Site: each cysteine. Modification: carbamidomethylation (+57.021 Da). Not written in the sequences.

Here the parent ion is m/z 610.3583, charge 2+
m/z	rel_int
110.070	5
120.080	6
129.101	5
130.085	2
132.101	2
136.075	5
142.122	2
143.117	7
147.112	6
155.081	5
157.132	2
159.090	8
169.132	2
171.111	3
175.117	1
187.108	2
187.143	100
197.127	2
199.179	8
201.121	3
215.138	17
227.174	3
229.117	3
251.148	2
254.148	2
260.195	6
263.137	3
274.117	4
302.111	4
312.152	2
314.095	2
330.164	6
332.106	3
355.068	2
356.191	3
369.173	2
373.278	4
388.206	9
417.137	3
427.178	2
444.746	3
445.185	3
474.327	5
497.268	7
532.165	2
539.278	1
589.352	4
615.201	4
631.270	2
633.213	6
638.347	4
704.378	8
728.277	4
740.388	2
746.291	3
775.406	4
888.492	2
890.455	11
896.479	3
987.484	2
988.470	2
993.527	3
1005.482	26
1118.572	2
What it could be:
1. ILPGVDGLVHIS (confidence 55%)
Peak identities: 110.070 is H immonium, 199.179 is a2, 201.121 is y2-18, 227.174 is b2, 356.191 is y3, 497.268 is y10^2, 740.388 is y7, 896.479 is y9, 993.527 is y10

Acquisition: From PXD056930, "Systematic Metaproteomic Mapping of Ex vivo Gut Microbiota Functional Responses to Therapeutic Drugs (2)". Conditions of this sample: organism: human gut metagenome; material: feces (ex vivo cultured gut microbiota). The peptides result from digestion with trypsin. Spectra were recorded on Orbitrap Exploris 480 using HCD fragmentation.